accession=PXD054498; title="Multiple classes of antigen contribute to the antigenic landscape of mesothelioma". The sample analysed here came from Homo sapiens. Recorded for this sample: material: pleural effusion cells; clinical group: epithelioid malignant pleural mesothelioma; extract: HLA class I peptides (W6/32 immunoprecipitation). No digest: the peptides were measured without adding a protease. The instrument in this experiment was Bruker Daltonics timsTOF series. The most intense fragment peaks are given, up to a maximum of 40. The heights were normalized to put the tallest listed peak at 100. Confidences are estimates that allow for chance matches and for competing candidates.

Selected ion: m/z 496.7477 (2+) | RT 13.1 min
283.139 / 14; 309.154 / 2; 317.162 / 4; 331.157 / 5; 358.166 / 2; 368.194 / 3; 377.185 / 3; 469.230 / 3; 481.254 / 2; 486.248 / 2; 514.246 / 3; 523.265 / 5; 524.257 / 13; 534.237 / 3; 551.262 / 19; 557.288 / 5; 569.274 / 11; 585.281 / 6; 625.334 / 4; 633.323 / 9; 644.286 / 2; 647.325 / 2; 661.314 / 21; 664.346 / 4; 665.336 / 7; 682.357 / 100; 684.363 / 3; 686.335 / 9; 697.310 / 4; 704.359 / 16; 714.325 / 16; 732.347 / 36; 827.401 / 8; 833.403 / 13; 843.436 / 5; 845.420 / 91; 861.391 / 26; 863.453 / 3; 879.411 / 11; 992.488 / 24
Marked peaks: y4 at 469.230; y5 at 625.334; y6 at 682.357; y7 at 845.420; b4 at 524.257; b5 at 661.314; b5++ at 331.157; b6 at 732.347; b7 at 861.391; y6-H2O at 664.346; y6-NH3 at 665.336; y7-H2O at 827.401; b5-NH3 at 644.286; b6-NH3++ at 358.166; a2 at 283.139; a5 at 633.323; a6 at 704.359; a7 at 833.403; precursor at 992.488; int. YGR at 377.185; int. YGRH at 514.246
Rank 1: FYGRHAEL
P(correct): 99%
Elemental formula: C46H65N13O12 | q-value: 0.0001 | Order not fixed by the main ion series: none